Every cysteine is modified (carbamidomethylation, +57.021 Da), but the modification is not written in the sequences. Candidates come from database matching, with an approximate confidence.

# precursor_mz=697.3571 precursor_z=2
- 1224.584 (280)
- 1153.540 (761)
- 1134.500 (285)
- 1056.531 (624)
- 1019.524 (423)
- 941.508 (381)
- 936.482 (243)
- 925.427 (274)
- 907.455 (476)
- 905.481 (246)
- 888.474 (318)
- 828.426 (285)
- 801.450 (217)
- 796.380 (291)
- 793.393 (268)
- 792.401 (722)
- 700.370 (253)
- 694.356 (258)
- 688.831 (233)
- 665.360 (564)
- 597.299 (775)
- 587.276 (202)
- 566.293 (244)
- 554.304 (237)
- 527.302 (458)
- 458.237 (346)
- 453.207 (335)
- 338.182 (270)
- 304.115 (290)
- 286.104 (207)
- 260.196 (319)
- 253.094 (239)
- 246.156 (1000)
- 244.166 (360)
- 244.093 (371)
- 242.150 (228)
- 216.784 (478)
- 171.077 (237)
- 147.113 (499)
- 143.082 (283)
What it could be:
1. SLHDLQLEPDAR	firm, 99%
PTMs: none; Theoretical neutral mass: 1392.6997 Da; Explained intensity: 37%; Backbone bonds with an ion: 8 of 11; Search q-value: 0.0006; Protein: Collagen type XVIII alpha 1 chain (COL18A1, F1N6W9); Protein positions: 624-635; Organism: Bos taurus; Peptide ends: one end was not made by the enzyme
Assignments:
246.156  y2
338.182  b3
453.207  b4
458.237  y4
566.293  b5
587.276  y5
597.299  y10++
688.831  prec-NH3++
694.356  b6
700.370  y6
828.426  y7
936.482  b8
941.508  y8
1056.531  y9

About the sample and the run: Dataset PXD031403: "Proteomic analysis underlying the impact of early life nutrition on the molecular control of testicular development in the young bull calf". The biological source of the sample is Bos taurus. Sample details: material: testes parenchyma. Digestion: trypsin. Note that the data were acquired on Q Exactive with HCD fragmentation.